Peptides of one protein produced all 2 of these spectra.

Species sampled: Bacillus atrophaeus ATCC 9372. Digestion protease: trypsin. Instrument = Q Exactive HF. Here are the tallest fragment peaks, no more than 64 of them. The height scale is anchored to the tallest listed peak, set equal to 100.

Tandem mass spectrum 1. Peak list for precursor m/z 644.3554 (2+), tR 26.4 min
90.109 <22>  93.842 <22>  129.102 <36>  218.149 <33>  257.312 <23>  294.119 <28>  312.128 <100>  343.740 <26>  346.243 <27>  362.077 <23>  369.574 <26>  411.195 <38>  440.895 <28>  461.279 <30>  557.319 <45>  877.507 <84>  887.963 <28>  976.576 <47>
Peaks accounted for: 312.128 b(3); 877.507 y(8); 976.576 y(9); 557.319 y(10)(2+); 411.195 b(4); 129.102 y(1)-18; 218.149 y(2); 294.119 b(3)-18; 346.243 y(3)
Candidates:
- SSHVFVVADKAK - 99%

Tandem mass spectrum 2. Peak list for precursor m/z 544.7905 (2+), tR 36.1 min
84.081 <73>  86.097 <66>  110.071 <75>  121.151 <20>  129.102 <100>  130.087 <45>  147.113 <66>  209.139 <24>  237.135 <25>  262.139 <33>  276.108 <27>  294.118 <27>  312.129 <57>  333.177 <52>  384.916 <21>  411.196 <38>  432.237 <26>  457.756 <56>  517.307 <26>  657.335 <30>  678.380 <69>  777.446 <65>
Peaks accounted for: 129.102 y(1)-18; 110.071 imm H; 84.081 imm K-17; 678.380 y(6); 147.113 y(1); 777.446 y(7); 312.129 b(3); 457.756 y(8)(2+); 333.177 y(3); 130.087 y(1)-17; 411.196 b(4); 262.139 y(2); 657.335 b(6); 294.118 b(3)-18; 432.237 y(4); 237.135 int(HV); 209.139 int(HV-28)
Candidates:
- SSHVFVVADK - 99%

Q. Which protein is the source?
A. GerA germination receptor protein (BATR1942_14455, A0ABM5M118).

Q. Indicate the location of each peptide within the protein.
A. SSHVFVVADK (128-137), SSHVFVVADKAK (128-139).

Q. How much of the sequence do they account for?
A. Coverage = 12/372 residues = 3%.